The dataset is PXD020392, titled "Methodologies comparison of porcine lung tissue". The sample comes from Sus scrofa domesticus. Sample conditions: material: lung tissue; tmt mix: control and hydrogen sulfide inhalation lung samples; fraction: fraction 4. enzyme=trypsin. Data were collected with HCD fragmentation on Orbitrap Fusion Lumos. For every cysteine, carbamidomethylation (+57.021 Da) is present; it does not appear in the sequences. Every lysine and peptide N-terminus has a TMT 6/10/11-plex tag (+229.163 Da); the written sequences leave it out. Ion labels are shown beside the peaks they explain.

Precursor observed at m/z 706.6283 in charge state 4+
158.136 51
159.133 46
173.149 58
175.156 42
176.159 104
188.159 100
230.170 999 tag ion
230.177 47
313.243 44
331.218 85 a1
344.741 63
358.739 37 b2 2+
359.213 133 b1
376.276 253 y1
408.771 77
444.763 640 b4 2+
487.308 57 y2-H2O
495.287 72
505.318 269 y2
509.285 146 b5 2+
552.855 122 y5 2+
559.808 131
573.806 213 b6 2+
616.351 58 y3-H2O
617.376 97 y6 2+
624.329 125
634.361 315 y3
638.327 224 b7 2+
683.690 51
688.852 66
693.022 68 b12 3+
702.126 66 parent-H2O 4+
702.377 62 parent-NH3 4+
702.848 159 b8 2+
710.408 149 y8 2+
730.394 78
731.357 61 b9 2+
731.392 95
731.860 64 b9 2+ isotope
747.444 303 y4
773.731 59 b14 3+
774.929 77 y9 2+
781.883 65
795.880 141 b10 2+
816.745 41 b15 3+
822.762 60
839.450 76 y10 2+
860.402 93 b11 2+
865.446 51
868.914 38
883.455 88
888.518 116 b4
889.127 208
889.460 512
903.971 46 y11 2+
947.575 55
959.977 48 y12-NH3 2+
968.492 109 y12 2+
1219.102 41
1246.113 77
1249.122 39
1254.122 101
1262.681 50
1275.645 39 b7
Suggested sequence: EKGDEEEEGEEKLEEK, probability 99%
Modified residues: only the fixed ones
Chemical formula: C109[13C]16H203N23[15N]4O45
Error: -0.1 ppm
Intensity explained: 67%
Organism: Sus scrofa
Measured neutral mass: 2822.484 Da
Residues whose order the peaks leave open: G3-D4